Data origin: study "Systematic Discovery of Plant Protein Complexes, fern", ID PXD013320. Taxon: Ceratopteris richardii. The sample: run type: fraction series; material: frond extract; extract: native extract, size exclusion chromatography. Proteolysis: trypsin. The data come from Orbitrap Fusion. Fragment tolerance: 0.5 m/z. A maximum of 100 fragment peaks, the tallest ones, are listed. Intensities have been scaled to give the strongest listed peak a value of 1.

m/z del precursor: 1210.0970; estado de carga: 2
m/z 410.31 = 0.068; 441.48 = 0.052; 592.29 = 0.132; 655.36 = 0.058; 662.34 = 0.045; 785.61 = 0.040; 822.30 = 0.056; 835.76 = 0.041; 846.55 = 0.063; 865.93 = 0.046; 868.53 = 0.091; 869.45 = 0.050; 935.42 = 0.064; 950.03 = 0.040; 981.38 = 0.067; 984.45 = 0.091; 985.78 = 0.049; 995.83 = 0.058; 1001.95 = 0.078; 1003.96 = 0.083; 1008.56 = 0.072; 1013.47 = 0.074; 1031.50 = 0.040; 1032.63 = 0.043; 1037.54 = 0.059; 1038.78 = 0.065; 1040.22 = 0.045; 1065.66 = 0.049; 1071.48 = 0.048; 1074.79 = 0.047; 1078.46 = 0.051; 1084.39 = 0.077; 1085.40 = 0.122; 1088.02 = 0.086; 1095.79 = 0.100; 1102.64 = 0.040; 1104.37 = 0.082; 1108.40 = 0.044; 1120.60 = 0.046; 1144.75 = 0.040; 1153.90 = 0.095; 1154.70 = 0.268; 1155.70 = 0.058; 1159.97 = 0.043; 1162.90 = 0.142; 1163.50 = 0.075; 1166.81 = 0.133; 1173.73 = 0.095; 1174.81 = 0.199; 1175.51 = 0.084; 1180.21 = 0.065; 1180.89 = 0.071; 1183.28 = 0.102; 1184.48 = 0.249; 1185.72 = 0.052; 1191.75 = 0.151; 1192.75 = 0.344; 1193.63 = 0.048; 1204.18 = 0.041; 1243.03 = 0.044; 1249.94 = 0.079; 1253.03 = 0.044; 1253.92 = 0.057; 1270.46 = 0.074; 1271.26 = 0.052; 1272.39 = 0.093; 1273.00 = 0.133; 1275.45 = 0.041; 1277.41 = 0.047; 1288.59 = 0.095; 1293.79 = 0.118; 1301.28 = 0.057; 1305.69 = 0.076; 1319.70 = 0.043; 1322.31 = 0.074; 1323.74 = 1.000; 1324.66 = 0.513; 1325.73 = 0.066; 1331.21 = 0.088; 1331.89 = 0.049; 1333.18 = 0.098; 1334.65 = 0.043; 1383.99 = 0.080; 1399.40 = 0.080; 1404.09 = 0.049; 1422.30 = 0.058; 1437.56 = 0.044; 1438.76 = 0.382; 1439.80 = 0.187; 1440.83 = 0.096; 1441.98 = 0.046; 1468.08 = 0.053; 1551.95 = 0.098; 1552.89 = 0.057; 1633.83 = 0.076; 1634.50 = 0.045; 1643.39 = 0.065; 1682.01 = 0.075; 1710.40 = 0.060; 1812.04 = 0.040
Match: (pyro)-QLNASLEEIDPEITDIIEHEK (confidence 90%)
Theoretical neutral mass: 2418.1802 Da
Bond coverage: 7 of 20
Protein's organism: Ceratopteris richardii
Measured neutral mass: 2418.179 Da
Marked peaks: b4 = 410.31; b6-H2O = 592.29; y5 = 655.36; b8 = 868.53; b8 M+1 = 869.45; y8 = 984.45; b10-H2O = 1078.46; y20++ = 1154.70; b11-H2O = 1175.51; y11 = 1323.74; y11 M+1 = 1324.66; y12 = 1438.76; y12 M+1 = 1439.80; y13 = 1551.95; y13 M+1 = 1552.89; b15-H2O = 1633.83